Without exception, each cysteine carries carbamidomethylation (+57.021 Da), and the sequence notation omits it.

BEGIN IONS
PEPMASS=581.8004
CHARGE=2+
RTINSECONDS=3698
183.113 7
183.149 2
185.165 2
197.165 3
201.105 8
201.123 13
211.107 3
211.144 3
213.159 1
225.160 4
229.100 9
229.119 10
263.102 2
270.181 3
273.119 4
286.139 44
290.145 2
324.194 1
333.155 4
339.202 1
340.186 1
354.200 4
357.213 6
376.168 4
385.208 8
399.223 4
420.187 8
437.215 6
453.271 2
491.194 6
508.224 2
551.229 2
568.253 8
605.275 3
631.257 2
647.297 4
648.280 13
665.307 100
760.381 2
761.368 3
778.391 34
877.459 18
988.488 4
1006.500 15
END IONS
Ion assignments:
| m/z | ion |
|---|---|
| 183.149 | internal LP-CO |
| 185.165 | internal VL-CO |
| 201.105 | internal PM-CO |
| 201.123 | internal VE-CO |
| 211.107 | internal VE-H2O |
| 211.144 | internal LP |
| 213.159 | internal VL |
| 229.100 | internal PM |
| 229.119 | internal VE |
| 263.102 | internal FD |
| 273.119 | y(2)-NH3 |
| 286.139 | b(3) |
| 290.145 | y(2) |
| 333.155 | y(5)++ |
| 357.213 | a(4) |
| 376.168 | internal PMF |
| 385.208 | b(4) |
| 420.187 | y(3)-NH3 |
| 437.215 | y(3) |
| 491.194 | internal PMFD |
| 551.229 | y(4)-NH3 |
| 568.253 | y(4) |
| 647.297 | y(5)-H2O |
| 648.280 | y(5)-NH3 |
| 665.307 | y(5) |
| 760.381 | y(6)-H2O |
| 761.368 | y(6)-NH3 |
| 778.391 | y(6) |
| 877.459 | y(7) |
| 988.488 | b(9) |
| 1006.500 | y(8) |
Peptide candidates: {"GVEVLPMFDR": "99%"}
Modified residues: none | Elemental formula: C52H83N13O15S | Mass error: +0.9 ppm | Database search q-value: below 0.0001 | Precursor neutral mass: 1161.586 Da | Residues whose order the peaks leave open: G1-V2

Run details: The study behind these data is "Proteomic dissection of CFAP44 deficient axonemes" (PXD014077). The sample under study is from Leishmania mexicana MHOM/GT/2001/U1103. Proteins were digested with trypsin. Tandem mass spectra were obtained on Q Exactive by means of HCD fragmentation.